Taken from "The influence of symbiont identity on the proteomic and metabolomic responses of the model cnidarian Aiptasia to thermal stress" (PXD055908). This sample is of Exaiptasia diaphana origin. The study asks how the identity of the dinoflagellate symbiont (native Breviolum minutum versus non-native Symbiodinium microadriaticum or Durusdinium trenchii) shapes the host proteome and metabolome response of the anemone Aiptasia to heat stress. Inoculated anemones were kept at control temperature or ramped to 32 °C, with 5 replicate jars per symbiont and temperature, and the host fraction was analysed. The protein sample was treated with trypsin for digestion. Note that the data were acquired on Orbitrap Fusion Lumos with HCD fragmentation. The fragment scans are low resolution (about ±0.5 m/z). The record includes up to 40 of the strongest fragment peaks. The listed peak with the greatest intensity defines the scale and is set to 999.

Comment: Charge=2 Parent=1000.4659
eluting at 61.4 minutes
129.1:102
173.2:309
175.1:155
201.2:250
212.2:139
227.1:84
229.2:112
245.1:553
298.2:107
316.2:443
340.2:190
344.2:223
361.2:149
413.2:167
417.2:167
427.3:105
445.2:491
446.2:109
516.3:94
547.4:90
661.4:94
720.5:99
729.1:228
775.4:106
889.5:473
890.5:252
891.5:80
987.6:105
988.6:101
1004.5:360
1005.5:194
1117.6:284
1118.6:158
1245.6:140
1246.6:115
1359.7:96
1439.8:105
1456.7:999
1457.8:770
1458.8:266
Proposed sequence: SIDEVPNQLDNNNWWR (almost certain)
Modifications: none
Chemical formula: C87H126N26O29
Monoisotopic mass: 1998.9184 Da
Precursor mass error: -0.6 ppm
Backbone bonds with an ion: 14 of 15
From protein: Sulfatase N-terminal domain-containing protein (A0A913Y1R4)
Residues: 529-544
Species: Exaiptasia diaphana
Residues whose order the peaks leave open: S1-I2
Peak identities: [(173.2, "a2"), (175.1, "y1"), (201.2, "b2"), (298.2, "b3-H2O"), (316.2, "b3"), (344.2, "y2-NH3"), (361.2, "y2"), (417.2, "a4"), (427.3, "b4-H2O"), (445.2, "b4"), (446.2, "b4 isotope"), (516.3, "a5"), (547.4, "y3"), (661.4, "y4"), (729.1, "y11 2+"), (775.4, "y5"), (889.5, "y6"), (890.5, "y6 isotope"), (1004.5, "y7"), (1005.5, "y7 isotope"), (1117.6, "y8"), (1118.6, "y8 isotope"), (1245.6, "y9"), (1246.6, "y9 isotope"), (1359.7, "y10"), (1439.8, "y11-NH3"), (1456.7, "y11"), (1457.8, "y11 isotope")]